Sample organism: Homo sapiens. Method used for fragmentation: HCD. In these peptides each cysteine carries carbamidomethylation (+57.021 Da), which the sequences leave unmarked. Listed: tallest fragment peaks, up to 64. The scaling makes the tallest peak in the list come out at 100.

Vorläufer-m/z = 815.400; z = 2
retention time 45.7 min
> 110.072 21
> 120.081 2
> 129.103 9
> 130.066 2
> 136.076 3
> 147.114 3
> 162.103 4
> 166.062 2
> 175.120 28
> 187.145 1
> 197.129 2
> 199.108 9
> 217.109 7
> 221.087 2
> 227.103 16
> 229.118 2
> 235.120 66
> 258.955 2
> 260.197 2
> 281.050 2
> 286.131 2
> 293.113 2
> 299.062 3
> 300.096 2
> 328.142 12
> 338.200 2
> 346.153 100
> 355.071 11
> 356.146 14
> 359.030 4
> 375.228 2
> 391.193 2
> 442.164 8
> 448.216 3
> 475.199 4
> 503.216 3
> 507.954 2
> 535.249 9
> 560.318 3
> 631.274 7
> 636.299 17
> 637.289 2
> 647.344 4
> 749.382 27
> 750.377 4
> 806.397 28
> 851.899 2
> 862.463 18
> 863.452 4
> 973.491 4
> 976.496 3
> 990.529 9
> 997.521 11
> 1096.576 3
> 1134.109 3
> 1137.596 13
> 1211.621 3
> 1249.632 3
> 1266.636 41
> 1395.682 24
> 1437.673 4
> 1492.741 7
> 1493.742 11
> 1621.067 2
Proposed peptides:
#1 HPEEFQIITSGTDR (confident, 99%)
Backbone bonds with an ion: 12 of 13; Taxon: Homo sapiens; Neutral mass: 1628.785 Da; Stretches of unproven order: T12-D13
Fragment ions: 110.072 [immonium H]; 120.081 [immonium F]; 175.120 [y1+]; 199.108 [internal-PE-CO]; 217.109 [b2-H2O+]; 227.103 [internal-PE]; 235.120 [b2+]; 346.153 [b3-H2O+]; 356.146 [internal-PEE]; 391.193 [y3+]; 448.216 [y4+]; 475.199 [b4-H2O+]; 503.216 [internal-PEEF]; 535.249 [y5+]; 631.274 [internal-PEEFQ]; 636.299 [y6+]; 749.382 [y7+]; 806.397 [parent-H2O++]; 862.463 [y8+]; 973.491 [y9-NH3+]; 976.496 [b8-H2O+]; 990.529 [y9+]; 1137.596 [y10+]; 1266.636 [y11+]; 1395.682 [y12+]; 1437.673 [b13-H2O+]; 1492.741 [y13+]; 1493.742 [y13+ iso1]